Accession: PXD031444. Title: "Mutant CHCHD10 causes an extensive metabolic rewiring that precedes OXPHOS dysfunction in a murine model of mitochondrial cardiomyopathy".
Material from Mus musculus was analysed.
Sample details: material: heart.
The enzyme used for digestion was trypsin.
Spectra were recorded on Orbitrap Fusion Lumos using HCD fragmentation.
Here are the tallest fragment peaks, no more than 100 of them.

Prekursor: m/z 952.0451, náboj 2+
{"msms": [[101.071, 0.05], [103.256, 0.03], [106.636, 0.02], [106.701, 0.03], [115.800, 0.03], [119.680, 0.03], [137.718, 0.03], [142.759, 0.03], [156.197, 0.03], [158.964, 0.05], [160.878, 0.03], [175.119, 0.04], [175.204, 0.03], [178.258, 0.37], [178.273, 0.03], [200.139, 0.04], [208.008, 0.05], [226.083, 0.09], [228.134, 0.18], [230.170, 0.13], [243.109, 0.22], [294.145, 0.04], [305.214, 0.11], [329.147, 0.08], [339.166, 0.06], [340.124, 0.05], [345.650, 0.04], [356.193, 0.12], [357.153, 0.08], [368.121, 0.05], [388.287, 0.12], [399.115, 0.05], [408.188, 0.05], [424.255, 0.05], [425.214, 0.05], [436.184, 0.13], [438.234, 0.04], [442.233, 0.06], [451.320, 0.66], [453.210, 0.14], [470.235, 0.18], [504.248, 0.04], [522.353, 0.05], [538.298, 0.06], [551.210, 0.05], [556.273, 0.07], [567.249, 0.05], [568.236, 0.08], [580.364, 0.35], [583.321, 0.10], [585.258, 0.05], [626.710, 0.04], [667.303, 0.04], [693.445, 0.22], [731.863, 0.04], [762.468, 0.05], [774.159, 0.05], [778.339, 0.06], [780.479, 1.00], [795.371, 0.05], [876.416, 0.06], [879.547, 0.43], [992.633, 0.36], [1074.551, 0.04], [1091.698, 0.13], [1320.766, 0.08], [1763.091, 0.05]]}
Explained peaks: 101.07 imm(Q), 200.14 a2, 228.13 b2, 243.11 internal NQ, 305.21 cleaved tag, 329.15 internal NDV, 339.17 b3-NH3, 356.19 b3, 357.15 internal NQN, 442.23 internal LNDV, 451.32 y1, 453.21 b4-NH3, 470.24 b4, 580.36 y2, 583.32 b5, 693.45 y3, 762.47 y4-H2O, 780.48 y4, 879.55 y5, 992.63 y6, 1091.70 y7, 1320.77 y9
Best match: LNQNLNDVLVSLEK(tmtpro)
Confidence in the match: 99%
Other contenders: nothing close
PTMs: a TMTpro tag on K14; Elemental formula: C77[13C]7H144N20[15N]2O27; Calculated monoisotopic mass: 1902.0747 Da; Error: +0.5 ppm; Bond coverage: 11 of 13; Protein: Myc box-dependent-interacting protein 1 (Bin1, O08539); Location: 259-272; Organism: Mus musculus; Order not shown by the fragments: L1-N2, N6-D7